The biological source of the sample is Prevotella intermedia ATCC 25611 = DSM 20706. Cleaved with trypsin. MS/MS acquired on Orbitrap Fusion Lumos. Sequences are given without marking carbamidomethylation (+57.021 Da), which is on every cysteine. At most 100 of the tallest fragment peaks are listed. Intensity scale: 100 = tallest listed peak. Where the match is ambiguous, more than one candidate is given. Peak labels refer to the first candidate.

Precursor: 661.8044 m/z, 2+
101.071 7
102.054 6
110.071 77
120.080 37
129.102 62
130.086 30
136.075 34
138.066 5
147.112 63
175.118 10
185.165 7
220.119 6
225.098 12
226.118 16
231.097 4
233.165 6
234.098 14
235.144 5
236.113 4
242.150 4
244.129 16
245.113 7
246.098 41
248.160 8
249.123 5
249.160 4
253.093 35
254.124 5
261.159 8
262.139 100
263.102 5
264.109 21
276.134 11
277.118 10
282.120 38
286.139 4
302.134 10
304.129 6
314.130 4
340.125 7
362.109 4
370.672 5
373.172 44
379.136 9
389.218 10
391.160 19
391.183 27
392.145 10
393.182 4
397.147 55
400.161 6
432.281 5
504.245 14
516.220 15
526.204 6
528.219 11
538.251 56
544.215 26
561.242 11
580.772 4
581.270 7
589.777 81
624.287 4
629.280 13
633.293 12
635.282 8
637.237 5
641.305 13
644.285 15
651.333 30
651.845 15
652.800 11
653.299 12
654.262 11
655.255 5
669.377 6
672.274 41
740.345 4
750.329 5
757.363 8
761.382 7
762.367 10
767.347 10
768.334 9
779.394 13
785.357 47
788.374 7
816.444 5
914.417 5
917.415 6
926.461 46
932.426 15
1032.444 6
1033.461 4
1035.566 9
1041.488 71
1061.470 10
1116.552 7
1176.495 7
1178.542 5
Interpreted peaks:
- y1, 147.112
- y2, 262.139
- y3, 391.183
- y4, 538.251
- y5, 651.333
- y6, 779.394
- y7, 926.461
- y8, 1041.488
- y9, 1178.542
- y9++, 589.777
- y10++, 633.293
- b3, 282.120
- b4, 397.147
- b5, 544.215
- b6, 672.274
- b7, 785.357
- b7++, 393.182
- b8, 932.426
- b9, 1061.470
- b10, 1176.495
- y1-H2O, 129.102
- y1-NH3, 130.086
- y2-H2O, 244.129
- y2-NH3, 245.113
- y3-H2O, 373.172
- y6-H2O, 761.382
- y6-NH3, 762.367
- y9-H2O++, 580.772
- y10-H2O++, 624.287
- b3-H2O, 264.109
- b4-H2O, 379.136
- b5-H2O, 526.204
- b6-H2O, 654.262
- b7-H2O, 767.347
- b7-NH3, 768.334
- b8-H2O, 914.417
- a3, 254.124
- a5, 516.220
- a7, 757.363
- p-H2O++, 652.800
- internal SH, 225.098
- internal LF-CO, 233.165
- internal QL, 242.150
- internal FE-CO, 249.123
- internal HD, 253.093
- internal LF, 261.159
- internal DF, 263.102
- internal FQ, 276.134
- internal FE, 277.118
- internal SHD, 340.125
- internal FQL, 389.218
- internal DFQ, 391.160
- internal FED, 392.145
- internal HDF, 400.161
- internal DFQL, 504.245
- internal HDFQ, 528.219
- imm(Q), 101.071
- imm(E), 102.054
- imm(H), 110.071
- imm(F), 120.080
- p-H2O++ M+1, 653.299
Interpretation: GSHDFQLFEDK (prob. 99%)
PTMs: none | Formula: C59H83N15O20 | Calculated monoisotopic mass: 1321.5939 Da | Precursor error: +0.3 ppm | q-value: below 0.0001 | From protein: Orotidine 5'-phosphate decarboxylase (pyrF, A0A2A6EHV6) | Protein positions: 152-162 | Species: Prevotella intermedia | Neutral mass: 1321.594 Da | Residues whose order the peaks leave open: none